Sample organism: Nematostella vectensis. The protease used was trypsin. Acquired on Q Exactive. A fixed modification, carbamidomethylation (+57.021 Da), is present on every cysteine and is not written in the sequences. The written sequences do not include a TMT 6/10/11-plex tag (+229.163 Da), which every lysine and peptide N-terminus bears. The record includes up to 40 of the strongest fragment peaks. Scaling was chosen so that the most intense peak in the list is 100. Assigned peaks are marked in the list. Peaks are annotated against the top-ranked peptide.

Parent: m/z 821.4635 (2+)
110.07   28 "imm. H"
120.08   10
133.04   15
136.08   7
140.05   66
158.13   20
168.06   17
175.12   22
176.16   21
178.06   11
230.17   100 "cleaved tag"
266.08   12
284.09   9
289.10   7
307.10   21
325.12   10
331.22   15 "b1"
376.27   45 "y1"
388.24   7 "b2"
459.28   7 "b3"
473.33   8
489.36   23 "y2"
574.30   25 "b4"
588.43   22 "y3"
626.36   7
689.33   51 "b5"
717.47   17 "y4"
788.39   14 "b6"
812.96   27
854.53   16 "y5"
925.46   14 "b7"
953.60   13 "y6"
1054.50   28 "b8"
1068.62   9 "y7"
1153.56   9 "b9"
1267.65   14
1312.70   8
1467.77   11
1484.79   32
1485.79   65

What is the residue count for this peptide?
11 amino acid residues.

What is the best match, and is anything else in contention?
TGADDVHEVLK, 0.99

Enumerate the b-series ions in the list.
b1, b2, b3, b4, b5, b6, b7, b8 and b9.

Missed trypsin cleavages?
No, none.

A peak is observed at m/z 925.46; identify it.
The ion b7 accounts for m/z 925.46: the first 7 residues (TGADDVH), charge 1+.